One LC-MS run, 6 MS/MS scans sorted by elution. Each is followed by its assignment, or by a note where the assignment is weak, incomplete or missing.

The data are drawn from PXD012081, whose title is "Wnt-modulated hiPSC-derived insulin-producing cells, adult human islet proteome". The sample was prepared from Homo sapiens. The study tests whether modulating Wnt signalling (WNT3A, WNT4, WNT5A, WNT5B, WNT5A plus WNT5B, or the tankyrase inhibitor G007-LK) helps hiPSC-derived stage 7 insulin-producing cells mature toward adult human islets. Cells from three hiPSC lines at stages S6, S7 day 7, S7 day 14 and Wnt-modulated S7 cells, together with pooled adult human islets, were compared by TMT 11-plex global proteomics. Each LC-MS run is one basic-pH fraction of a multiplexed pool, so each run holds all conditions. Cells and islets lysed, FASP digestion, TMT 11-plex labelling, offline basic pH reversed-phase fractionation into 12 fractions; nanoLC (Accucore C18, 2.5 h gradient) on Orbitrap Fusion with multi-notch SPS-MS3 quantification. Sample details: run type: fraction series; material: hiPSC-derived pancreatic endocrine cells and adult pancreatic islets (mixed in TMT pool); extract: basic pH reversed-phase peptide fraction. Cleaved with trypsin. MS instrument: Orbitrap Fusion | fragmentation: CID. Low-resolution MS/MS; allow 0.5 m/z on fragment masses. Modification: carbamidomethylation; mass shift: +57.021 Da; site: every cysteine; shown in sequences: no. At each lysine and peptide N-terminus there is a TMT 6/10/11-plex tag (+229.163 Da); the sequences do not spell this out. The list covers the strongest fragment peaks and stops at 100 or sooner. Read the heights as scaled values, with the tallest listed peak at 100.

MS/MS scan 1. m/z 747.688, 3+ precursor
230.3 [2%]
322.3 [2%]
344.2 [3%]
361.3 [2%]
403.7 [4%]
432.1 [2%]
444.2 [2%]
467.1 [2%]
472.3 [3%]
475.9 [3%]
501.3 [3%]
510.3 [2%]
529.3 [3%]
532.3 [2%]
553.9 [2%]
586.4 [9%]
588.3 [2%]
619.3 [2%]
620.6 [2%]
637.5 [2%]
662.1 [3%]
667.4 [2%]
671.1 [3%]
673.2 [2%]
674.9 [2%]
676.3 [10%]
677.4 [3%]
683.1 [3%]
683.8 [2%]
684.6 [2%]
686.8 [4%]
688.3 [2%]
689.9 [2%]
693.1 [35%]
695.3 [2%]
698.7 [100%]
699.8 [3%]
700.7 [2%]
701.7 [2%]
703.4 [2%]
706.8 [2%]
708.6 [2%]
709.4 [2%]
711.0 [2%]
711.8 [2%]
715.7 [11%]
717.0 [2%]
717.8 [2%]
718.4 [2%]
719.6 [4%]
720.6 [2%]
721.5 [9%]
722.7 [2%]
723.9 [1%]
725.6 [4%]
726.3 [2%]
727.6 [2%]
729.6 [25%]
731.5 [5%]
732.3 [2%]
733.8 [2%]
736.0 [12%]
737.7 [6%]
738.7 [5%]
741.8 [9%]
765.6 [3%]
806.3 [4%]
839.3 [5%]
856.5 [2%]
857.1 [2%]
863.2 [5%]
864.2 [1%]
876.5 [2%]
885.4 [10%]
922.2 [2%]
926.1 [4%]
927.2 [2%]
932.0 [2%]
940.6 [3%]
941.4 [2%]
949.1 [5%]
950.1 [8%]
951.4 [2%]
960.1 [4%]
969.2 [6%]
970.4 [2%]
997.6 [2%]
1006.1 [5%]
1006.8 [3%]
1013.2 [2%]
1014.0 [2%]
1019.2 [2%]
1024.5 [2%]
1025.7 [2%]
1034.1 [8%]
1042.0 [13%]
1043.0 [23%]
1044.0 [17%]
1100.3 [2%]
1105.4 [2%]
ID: NQGGYGGSSSSSSYGSGR(+14.02)RF, probability 65% or NQGGYGGSSSSSSYGSGRR(+14.02)F, probability 20%
Assigned peaks, taking the likeliest candidate: [(586.4, "b4"), (676.3, "y6-NH3"), (677.4, "y6-NH3 isotope"), (693.1, "y6 or b13^2+"), (741.8, "precursor-H2O^3+"), (806.3, "b6"), (863.2, "b7"), (864.2, "b7 isotope"), (885.4, "y18^2+"), (1019.2, "b9-H2O")]

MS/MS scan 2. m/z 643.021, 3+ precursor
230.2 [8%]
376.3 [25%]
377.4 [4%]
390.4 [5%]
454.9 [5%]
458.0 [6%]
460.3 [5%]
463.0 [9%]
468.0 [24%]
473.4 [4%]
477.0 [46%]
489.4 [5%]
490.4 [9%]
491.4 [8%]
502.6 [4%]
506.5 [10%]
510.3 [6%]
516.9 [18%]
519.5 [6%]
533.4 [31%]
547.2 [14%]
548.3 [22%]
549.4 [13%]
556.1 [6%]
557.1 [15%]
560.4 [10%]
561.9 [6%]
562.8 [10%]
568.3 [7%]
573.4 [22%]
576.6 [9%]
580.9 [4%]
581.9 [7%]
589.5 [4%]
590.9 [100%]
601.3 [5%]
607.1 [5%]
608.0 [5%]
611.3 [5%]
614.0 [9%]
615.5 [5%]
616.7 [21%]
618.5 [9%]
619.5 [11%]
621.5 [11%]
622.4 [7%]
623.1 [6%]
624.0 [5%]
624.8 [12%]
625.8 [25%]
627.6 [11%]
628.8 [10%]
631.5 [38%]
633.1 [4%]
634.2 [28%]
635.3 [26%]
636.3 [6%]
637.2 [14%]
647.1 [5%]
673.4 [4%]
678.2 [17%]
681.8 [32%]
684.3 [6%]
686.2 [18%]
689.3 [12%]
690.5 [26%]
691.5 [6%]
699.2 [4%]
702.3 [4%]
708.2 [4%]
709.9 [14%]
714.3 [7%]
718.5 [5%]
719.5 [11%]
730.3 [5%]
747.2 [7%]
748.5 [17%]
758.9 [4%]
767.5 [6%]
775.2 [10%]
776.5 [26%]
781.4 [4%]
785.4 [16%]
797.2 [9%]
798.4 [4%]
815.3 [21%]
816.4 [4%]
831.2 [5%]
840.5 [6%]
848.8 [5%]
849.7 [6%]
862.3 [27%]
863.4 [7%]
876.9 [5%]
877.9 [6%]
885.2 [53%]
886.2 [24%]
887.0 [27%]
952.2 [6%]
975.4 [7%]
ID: CPNLTHLN(+0.98)LSGNK, probability 65% or CPNLTHLNLSGN(+0.98)K, probability 30%
Protein's organism: Homo sapiens
Assigned peaks, taking the likeliest candidate: [(376.3, "y1"), (377.4, "y1 isotope"), (477.0, "b6^2+"), (490.4, "y2"), (533.4, "b7^2+"), (547.2, "y3"), (557.1, "y8^2+"), (590.9, "b8^2+"), (601.3, "b3"), (634.2, "y4"), (637.2, "precursor-H2O^3+"), (681.8, "b10-H2O^2+"), (714.3, "b4"), (719.5, "b11^2+"), (747.2, "y5"), (776.5, "b12^2+"), (797.2, "b5-H2O"), (798.4, "b5-H2O isotope"), (815.3, "b5"), (816.4, "b5 isotope"), (862.3, "y6"), (863.4, "y6 isotope"), (975.4, "y7")]

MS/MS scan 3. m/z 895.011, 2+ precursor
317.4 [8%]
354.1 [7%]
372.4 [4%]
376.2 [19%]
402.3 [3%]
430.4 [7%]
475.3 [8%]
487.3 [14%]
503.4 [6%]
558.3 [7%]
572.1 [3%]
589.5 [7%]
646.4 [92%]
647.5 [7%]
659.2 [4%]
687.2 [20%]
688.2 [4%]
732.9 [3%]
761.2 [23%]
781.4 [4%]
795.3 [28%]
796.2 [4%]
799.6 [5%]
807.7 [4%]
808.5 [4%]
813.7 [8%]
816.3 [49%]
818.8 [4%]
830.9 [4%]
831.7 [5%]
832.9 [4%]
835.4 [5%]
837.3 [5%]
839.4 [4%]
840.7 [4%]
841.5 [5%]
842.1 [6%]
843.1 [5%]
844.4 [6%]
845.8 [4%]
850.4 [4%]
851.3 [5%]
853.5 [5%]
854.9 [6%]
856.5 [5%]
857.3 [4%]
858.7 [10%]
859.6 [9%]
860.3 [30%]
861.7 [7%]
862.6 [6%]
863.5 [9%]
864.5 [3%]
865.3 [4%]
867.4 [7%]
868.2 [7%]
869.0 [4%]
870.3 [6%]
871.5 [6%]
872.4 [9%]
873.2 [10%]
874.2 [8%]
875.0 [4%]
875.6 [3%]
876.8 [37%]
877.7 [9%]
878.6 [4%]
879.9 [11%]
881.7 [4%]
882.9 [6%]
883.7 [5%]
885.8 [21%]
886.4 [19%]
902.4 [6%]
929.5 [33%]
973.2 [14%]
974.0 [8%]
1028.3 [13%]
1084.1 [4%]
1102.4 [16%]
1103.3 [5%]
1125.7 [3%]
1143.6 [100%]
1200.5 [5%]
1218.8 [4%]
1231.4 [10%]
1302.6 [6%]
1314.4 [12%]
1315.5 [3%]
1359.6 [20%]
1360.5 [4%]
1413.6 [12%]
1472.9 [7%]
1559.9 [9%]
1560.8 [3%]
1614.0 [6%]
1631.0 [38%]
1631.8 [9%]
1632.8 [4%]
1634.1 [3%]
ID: SIGAEEIVDGNVK, probability 99%
Matched intensity: 53% | Cleavages seen: 11 of 12 | Residues whose order the peaks leave open: S1-I2
Assigned peaks: [(376.2, "y1"), (475.3, "y2"), (487.3, "b3"), (558.3, "b4"), (646.4, "y4"), (647.5, "y4 isotope"), (659.2, "a5"), (687.2, "b5"), (688.2, "b5 isotope"), (761.2, "y5"), (816.3, "b6"), (860.3, "y6"), (885.8, "precursor-H2O^2+"), (929.5, "b7"), (973.2, "y7"), (974.0, "y7 isotope"), (1028.3, "b8"), (1102.4, "y8"), (1103.3, "y8 isotope"), (1143.6, "b9"), (1200.5, "b10"), (1231.4, "y9"), (1302.6, "y10"), (1314.4, "b11"), (1315.5, "b11 isotope"), (1359.6, "y11"), (1360.5, "y11 isotope"), (1413.6, "b12")]

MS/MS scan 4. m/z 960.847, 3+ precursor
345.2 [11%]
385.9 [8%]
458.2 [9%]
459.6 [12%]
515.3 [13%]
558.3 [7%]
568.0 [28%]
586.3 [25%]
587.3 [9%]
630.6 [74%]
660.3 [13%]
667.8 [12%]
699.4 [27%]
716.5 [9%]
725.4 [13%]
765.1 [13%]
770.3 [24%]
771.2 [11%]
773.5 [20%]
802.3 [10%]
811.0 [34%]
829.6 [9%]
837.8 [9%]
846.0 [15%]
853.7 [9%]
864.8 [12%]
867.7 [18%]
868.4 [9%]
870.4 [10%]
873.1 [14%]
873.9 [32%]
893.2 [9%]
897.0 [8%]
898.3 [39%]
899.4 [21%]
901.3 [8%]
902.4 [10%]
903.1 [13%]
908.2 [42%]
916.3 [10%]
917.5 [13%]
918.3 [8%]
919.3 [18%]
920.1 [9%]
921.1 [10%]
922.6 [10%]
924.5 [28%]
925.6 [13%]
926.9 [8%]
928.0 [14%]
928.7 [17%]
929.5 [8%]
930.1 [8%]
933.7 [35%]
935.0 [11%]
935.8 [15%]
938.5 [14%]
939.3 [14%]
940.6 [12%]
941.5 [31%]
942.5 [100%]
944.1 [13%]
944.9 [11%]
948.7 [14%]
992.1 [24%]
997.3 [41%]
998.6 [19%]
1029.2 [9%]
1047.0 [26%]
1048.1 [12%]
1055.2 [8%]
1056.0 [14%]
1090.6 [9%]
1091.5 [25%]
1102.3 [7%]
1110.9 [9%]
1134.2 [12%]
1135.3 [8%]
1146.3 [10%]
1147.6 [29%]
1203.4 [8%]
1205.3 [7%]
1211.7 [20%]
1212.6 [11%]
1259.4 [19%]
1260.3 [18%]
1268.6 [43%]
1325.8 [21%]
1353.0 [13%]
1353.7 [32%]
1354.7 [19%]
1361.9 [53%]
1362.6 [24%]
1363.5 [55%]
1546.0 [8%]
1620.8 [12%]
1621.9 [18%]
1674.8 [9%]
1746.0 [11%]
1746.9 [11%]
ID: DLGALAQVHAEN(+0.98)GDIVEEEQKR, probability 50% or DLGALAQVHAENGDIVEEEQKR selected as M+1, probability 35%
Protein's organism: Homo sapiens
Assigned peaks, taking the likeliest candidate: [(345.2, "b1"), (385.9, "b6^2+"), (458.2, "b2"), (558.3, "a4"), (568.0, "b9^2+"), (586.3, "b4"), (587.3, "b4 isotope"), (630.6, "y8^2+"), (660.3, "y3"), (667.8, "b11^2+"), (699.4, "b5"), (716.5, "y10^2+ or b12-H2O^2+"), (725.4, "b12^2+"), (770.3, "b6"), (771.2, "b6 isotope"), (811.0, "b14^2+"), (873.9, "y13^2+"), (898.3, "b7"), (899.4, "b7 isotope"), (901.3, "y5-NH3"), (917.5, "b16^2+"), (942.5, "y14^2+"), (992.1, "y15^2+"), (997.3, "b8"), (1056.0, "y16^2+"), (1091.5, "y17^2+"), (1110.9, "b19^2+"), (1205.3, "b10"), (1268.6, "y21^2+"), (1353.7, "b21^2+"), (1621.9, "b14")]

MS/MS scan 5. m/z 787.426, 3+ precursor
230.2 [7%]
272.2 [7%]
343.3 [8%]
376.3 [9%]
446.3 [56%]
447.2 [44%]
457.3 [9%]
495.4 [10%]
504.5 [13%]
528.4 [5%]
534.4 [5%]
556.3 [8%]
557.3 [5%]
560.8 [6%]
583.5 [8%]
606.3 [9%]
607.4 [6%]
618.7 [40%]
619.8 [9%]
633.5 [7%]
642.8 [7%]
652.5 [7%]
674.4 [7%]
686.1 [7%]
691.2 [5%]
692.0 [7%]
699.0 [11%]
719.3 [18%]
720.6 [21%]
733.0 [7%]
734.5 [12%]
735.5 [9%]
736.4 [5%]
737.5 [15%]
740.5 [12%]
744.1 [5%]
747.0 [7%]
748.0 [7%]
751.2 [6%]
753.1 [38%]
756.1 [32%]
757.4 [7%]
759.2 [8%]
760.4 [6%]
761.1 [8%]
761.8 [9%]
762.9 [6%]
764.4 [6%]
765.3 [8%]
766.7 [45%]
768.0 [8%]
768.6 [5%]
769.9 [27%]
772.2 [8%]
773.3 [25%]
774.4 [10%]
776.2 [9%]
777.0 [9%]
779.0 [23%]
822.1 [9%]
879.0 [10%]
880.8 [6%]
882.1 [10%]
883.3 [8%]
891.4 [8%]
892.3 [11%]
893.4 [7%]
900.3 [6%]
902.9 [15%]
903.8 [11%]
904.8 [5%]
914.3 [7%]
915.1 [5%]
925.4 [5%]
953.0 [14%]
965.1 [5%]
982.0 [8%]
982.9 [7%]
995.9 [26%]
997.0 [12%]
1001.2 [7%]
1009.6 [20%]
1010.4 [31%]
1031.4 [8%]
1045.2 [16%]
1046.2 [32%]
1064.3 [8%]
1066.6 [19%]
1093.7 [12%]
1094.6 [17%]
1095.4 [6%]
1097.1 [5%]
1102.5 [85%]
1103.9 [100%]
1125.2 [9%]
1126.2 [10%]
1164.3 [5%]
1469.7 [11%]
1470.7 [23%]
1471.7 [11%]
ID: INVYYNEATGN(+0.98)KYVPR, probability 98%
Matched intensity: 20% | Cleavages seen: 10 of 15 | Protein's organism: Homo sapiens | Residues whose order the peaks leave open: Y5-E7, A8-N11
Assigned peaks: [(272.2, "y2"), (343.3, "b1"), (446.3, "y5^2+"), (457.3, "b2"), (528.4, "a3"), (534.4, "y4"), (556.3, "b3"), (618.7, "y9^2+"), (719.3, "b4"), (891.4, "y5"), (902.9, "y13^2+"), (914.3, "b12^2+"), (995.9, "b13^2+"), (1009.6, "y15^2+"), (1045.2, "b14^2+"), (1093.7, "b15^2+"), (1469.7, "b11")]

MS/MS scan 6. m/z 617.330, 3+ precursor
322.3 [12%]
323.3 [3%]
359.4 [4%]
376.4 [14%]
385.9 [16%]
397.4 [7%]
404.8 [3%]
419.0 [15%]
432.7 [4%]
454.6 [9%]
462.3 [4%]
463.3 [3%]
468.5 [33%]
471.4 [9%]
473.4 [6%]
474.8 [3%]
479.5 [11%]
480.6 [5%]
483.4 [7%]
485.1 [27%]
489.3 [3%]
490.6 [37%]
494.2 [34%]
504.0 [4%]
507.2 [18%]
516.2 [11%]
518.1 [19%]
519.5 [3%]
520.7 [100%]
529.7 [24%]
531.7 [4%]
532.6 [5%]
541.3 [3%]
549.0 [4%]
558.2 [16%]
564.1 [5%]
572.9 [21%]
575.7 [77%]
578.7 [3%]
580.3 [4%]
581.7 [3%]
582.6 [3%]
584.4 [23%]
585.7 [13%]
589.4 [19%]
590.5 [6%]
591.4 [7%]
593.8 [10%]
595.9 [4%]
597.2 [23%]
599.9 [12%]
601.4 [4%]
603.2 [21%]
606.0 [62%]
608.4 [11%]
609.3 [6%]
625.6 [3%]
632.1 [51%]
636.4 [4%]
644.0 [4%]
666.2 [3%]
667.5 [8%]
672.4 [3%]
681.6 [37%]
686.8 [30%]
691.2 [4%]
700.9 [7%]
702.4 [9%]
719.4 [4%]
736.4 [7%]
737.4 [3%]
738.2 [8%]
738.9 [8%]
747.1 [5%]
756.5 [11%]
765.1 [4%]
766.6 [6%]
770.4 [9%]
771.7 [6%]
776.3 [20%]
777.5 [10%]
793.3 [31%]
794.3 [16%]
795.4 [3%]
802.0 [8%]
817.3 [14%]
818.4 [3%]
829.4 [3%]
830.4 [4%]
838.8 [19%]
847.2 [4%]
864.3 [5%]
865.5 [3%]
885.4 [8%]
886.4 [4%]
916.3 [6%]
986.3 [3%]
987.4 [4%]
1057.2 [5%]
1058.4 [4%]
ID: LQIWDTAGQER(+0.98)FR, probability 30% or IQLWDTAGQER(+0.98)FR, probability 30% or LQLWDTAGQER(+0.98)FR, probability 30%
Assigned peaks, taking the likeliest candidate: [(322.3, "y2"), (471.4, "b2"), (479.5, "y3"), (480.6, "y3 isotope"), (494.2, "b6^2+"), (529.7, "b7^2+"), (558.2, "b8^2+"), (584.4, "b3"), (608.4, "y4"), (609.3, "y4 isotope"), (681.6, "y11-H2O^2+"), (686.8, "b10^2+"), (736.4, "y5"), (737.4, "y5 isotope"), (770.4, "b4"), (793.3, "y6"), (794.3, "y6 isotope"), (838.8, "b12^2+"), (864.3, "y7"), (865.5, "y7 isotope"), (885.4, "b5"), (886.4, "b5 isotope")]